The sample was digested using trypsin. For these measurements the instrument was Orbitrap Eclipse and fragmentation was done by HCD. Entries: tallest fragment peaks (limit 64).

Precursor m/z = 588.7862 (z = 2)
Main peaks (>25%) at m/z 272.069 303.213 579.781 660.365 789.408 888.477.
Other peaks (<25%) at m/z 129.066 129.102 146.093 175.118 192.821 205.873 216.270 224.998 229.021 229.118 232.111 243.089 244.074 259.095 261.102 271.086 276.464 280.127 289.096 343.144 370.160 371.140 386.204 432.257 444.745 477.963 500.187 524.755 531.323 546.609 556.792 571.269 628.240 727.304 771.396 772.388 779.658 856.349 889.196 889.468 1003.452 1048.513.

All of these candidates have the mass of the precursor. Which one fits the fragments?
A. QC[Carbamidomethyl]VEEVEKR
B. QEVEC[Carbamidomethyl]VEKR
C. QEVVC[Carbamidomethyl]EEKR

Option A: QC[Carbamidomethyl]VEEVEKR. Ion types: b and y; matched: 11 for A, 6 for B and 5 for C.

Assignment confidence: secure
Explained peaks:
y1: 175.118
int VE: 229.118
a2: 261.102
b2-H2O: 271.086
b2-NH3: 272.069
b2: 289.096
y2: 303.213
b3-NH3: 371.140
y6-H2O²⁺: 386.204
y3: 432.257
y7²⁺: 444.745
y8²⁺: 524.755
y4: 531.323
prec-H2O²⁺: 579.781
b5-H2O: 628.240
y5: 660.365
b6-H2O: 727.304
y6-H2O: 771.396
y6-NH3: 772.388
y6: 789.408
b7-H2O: 856.349
y7: 888.477
y8: 1048.513